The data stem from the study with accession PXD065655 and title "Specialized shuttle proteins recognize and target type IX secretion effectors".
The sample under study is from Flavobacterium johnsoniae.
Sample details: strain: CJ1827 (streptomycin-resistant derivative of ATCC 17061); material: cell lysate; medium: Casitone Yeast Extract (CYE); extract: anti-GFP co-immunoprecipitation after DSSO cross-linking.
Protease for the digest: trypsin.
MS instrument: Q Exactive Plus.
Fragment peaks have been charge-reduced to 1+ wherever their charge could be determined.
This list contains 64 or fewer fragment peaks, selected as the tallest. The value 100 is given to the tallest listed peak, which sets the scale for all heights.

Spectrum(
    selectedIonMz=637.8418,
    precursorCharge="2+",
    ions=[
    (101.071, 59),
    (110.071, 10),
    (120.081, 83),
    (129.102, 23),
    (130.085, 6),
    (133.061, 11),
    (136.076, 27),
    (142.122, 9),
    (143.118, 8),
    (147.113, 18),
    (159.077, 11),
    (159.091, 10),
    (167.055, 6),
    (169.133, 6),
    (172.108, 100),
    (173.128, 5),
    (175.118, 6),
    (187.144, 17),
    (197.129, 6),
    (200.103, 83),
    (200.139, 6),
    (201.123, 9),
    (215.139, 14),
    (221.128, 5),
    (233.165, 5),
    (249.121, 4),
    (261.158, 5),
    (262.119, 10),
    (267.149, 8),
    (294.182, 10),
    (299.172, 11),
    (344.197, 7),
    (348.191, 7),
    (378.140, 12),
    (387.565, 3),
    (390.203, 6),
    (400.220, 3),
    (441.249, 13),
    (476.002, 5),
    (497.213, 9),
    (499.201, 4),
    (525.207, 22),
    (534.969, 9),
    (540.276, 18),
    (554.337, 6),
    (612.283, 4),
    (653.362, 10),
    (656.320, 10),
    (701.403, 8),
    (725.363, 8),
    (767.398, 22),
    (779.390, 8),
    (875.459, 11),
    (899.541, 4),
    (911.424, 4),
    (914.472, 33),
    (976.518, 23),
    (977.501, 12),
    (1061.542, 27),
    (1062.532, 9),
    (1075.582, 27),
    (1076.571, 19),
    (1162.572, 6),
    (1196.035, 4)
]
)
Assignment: (cam)-AAVTSSFLFFK
Confidence in the match: 0.70
Peaks accounted for: a1+ (101.07) | imm F (120.08) | y1-H2O+ (129.10) | y1-NH3+ (130.09) | y1+ (147.11) | a2+ (172.11) | int(VT-CO) (173.13) | b2+ (200.10) | int(VT) (201.12) | int(FL-CO) (233.17) | int(FL) (261.16) | y2+ (294.18) | b3+ (299.17) | int(SFL) (348.19) | b4+ (400.22) | y3+ (441.25) | y4+ (554.34) | y5+ (701.40) | y7+ (875.46) | y8+ (976.52) | y9+ (1075.58)